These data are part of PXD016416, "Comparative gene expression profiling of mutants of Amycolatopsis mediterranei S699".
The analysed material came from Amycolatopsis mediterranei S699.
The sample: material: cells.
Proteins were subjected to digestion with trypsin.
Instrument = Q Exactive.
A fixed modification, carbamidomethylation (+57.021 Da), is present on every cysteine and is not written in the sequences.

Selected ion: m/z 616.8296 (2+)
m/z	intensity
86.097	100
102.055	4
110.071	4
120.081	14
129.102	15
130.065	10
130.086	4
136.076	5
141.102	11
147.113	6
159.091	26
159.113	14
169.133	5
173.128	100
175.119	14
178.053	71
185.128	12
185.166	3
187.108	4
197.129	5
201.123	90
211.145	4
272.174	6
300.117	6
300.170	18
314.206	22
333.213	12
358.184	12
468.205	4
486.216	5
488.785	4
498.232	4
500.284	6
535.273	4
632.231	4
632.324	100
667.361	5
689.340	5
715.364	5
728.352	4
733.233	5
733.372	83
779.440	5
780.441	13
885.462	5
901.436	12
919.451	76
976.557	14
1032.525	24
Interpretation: SLLWTPSDSVK [near certain]
Chemical formula: C56H89N13O18 | Calculated monoisotopic mass: 1231.6449 Da | Matched intensity: 76% | Bonds covered: 7 of 10 | From protein: ROK family transcriptional regulator (RAM_35530, A0A9R0UC07) | Taxon: Amycolatopsis mediterranei
Marked peaks:
86.097 imm L/I
129.102 y1-H2O
130.086 y1-NH3
147.113 y1
159.091 imm W
159.113 int(SV-CO)
173.128 a2
187.108 int(SV)
201.123 b2
272.174 int(LW-CO)
300.117 int(PSD)
300.170 int(LW)
314.206 b3
333.213 y3
358.184 y7-H2O 2+
486.216 int(PSDSV)
500.284 b4
535.273 y5
632.324 y6
715.364 y7-H2O
733.372 y7
901.436 y8-H2O
919.451 y8
1032.525 y9